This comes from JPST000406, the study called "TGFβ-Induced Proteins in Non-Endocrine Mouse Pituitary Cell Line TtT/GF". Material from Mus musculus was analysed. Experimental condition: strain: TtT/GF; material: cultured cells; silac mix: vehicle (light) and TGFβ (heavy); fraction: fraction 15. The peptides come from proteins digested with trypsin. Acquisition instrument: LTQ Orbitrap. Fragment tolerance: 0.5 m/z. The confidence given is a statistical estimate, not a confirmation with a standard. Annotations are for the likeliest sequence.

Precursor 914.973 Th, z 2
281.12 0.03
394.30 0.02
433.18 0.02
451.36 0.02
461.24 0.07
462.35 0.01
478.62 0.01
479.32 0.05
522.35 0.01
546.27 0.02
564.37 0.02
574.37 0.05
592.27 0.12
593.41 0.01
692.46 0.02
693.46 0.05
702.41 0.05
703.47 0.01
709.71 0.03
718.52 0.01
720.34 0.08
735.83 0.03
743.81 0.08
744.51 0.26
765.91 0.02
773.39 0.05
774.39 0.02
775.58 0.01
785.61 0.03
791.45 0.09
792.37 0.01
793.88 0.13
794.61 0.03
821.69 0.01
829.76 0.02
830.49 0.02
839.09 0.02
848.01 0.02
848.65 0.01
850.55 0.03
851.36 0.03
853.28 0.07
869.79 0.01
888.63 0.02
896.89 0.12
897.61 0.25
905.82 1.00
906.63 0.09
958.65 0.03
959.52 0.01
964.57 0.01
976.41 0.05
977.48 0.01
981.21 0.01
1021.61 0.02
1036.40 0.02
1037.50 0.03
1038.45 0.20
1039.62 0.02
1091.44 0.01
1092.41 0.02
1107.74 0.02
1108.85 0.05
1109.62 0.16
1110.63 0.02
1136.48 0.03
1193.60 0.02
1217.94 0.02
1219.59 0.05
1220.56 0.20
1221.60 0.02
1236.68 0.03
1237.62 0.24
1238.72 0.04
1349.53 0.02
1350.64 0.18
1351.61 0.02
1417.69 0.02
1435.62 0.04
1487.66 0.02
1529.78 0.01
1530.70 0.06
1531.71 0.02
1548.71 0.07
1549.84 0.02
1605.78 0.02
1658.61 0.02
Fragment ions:
281.12 → y3 +GAK[+6.0201]
693.46 → y7
853.28 → y8 +C[+57.0215]
1038.45 → y10 +GQ
1109.62 → y11 +A
1237.62 → y12 +Q
1350.64 → y13 +I
744.51 → y14^2 +H
793.88 → y15^2 +V
850.55 → y16^2 +I
479.32 → b4
592.27 → b5 +I
720.34 → b6 +Q
791.45 → b7 +A
976.41 → b9 +GQ
1136.48 → b10 +C[+57.0215]
1435.62 → b13 +GNQ
1548.71 → b14 +I
1605.78 → b15 +G
1219.59 → y12-H2O
1220.56 → y12-NH3
461.24 → b4-H2O
574.37 → b5-H2O
702.41 → b6-H2O
773.39 → b7-H2O
830.49 → b8-H2O
1417.69 → b13-H2O
1530.70 → b14-H2O
564.37 → a5
905.82 → p-H2O^2
462.35 → b4-H2O isotope
593.41 → b5 isotope
792.37 → b7 isotope
977.48 → b9 isotope
1039.62 → y10 isotope
1110.63 → y11 isotope
1221.60 → y12-NH3 isotope
1238.72 → y12 isotope
1351.61 → y13 isotope
1549.84 → b14 isotope
Top hit: EIVHIQAGQC[+57.0215]GNQIGAK[+6.0201]
Confidence: low, 50%
Competing matches: EIVHLQAGQC[+57.0215]GNQIGAK[+6.0201] (low, 50%)
The sequence fits with Ile and with Leu.